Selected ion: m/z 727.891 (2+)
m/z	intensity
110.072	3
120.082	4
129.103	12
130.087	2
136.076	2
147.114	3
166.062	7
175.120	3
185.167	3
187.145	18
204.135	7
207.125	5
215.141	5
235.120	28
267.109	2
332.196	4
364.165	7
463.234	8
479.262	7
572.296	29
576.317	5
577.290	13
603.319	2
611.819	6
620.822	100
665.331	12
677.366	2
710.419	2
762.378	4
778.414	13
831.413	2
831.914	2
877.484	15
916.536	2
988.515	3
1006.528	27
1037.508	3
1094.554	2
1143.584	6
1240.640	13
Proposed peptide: TIPHEVIGEFGAGK
Confidence in the match: very high
Other possibilities: nothing close
Monoisotopic mass: 1453.7565 Da
Bond coverage: 10 of 13
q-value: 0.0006
Observed mass: 1453.767 Da
Order not fixed by the main ion series: T1-I2, G8-E9, G11-A12
Interpreted peaks:
110.07 → H immonium
120.08 → F immonium
129.10 → y1-H2O
130.09 → y1-NH3
147.11 → y1
187.15 → a2
204.14 → y2
207.13 → internal-PH-CO
215.14 → b2
235.12 → internal-PH
267.11 → internal-HE
332.20 → y4
364.17 → internal-PHE
463.23 → internal-PHEV
479.26 → y5
572.30 → y11^2+
576.32 → internal-PHEVI
611.82 → y12-H2O^2+
620.82 → y12^2+
665.33 → y7
677.37 → b6
778.41 → y8
877.48 → y9
988.52 → y10-H2O
1006.53 → y10
1143.58 → y11
1240.64 → y12

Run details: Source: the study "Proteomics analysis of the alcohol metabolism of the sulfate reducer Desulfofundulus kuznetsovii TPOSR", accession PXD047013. The sample analysed here came from Desulfofundulus sp. TPOSR. Experimental condition: strain: TPOSR (DSM 110707); genome: GCF_011393055.1; material: cells; treatment: lactate (20 mM) as electron donor; time: mid-exponential phase. Protein digestion was performed with trypsin. The mass spectrometer used was Orbitrap Exploris 480, with HCD as the fragmentation method.